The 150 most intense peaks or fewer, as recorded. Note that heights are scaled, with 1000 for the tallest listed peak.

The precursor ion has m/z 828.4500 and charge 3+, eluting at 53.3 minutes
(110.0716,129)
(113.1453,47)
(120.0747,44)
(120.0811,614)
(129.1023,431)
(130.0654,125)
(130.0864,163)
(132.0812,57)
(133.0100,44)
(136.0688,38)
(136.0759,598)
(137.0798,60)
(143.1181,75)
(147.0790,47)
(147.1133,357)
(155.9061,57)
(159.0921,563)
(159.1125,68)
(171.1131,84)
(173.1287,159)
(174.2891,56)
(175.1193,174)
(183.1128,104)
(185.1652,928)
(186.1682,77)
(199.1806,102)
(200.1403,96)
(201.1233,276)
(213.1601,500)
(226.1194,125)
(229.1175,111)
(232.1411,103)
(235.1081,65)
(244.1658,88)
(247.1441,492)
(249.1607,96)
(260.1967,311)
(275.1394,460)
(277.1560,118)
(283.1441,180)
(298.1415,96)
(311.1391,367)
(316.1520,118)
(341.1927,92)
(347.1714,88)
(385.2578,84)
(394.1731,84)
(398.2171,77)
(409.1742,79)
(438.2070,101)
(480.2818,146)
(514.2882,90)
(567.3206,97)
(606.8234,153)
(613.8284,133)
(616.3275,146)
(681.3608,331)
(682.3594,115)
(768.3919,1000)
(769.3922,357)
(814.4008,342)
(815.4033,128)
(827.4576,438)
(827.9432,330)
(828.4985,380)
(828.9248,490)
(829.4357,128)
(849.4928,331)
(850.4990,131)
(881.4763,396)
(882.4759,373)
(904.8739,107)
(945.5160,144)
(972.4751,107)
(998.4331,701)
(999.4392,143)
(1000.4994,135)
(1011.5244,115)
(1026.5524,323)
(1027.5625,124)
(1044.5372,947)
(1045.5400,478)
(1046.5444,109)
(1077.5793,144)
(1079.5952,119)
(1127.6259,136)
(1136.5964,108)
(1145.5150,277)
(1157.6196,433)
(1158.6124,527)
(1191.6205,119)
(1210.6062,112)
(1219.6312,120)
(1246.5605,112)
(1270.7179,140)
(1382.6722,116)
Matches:
- IVSVDKQQQWLLYLSNSGYLK via the M+1 peak 90%
Modified residues: none | Elemental formula: C115H180N28O33 | Monoisotopic mass: 2481.3268 Da | Explained intensity: 49% | Bond coverage: 13 of 20 | Organism: Homo sapiens
Interpreted peaks: 129.10 = y1-H2O; 130.09 = y1-NH3; 136.08 = Y immonium; 137.08 = Y immonium M+1; 147.11 = y1; 159.09 = W immonium; 173.13 = int(LS-CO); 183.11 = int(LS-H2O); 185.17 = a2; 186.17 = a2 M+1; 201.12 = int(LS); 213.16 = b2; 249.16 = int(LY-CO); 260.20 = y2; 277.16 = int(LY); 480.28 = y4; 514.29 = b5; 567.32 = y5; 606.82 = b10++; 681.36 = y6; 682.36 = y6 M+1; 768.39 = y7; 769.39 = y7 M+1; 881.48 = y8; 882.48 = y8 M+1; 1026.55 = b9; 1027.56 = b9 M+1; 1044.54 = y9; 1045.54 = y9 M+1; 1046.54 = y9 M+2; 1157.62 = y10; 1270.72 = y11

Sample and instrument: This one is from Homo sapiens. Proteins were subjected to digestion with trypsin. The peptide ions were fragmented by HCD.